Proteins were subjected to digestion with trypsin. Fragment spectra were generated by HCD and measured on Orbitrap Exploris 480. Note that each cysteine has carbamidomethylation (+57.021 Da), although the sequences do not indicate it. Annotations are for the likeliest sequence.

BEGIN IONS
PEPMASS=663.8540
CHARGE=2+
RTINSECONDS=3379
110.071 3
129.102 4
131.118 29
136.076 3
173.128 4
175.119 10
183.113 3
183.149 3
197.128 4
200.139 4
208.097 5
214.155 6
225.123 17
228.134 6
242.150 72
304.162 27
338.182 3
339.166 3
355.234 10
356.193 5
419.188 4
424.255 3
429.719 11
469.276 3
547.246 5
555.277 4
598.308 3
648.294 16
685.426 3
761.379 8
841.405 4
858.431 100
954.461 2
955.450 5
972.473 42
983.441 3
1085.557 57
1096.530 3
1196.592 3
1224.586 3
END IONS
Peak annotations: 175.119: y_1 | 200.139: int. LN-CO | 214.155: a_2 | 225.123: b_2-NH3 | 228.134: int. LN | 242.150: b_2 | 304.162: y_2 | 355.234: b_3 | 356.193: int. QLN | 419.188: y_3 | 429.719: y_7(2+) | 469.276: b_4 | 547.246: y_4 | 555.277: int. PLTQD | 598.308: y_10-H2O(2+) | 648.294: y_5 | 761.379: y_6 | 841.405: y_7-NH3 | 858.431: y_7 | 954.461: y_8-H2O | 955.450: y_8-NH3 | 972.473: y_8 | 1085.557: y_9 | 1196.592: y_10-NH3
Putative IDs:
1) LQLNPLTQDER (0.99)
Modified residues: none
Chemical formula: C56H95N17O20
Error: -0.4 ppm
Intensity explained: 84%
Backbone bonds with an ion: 9 of 10
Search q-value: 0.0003
Observed mass: 1325.693 Da
Order not shown by the fragments: L1-Q2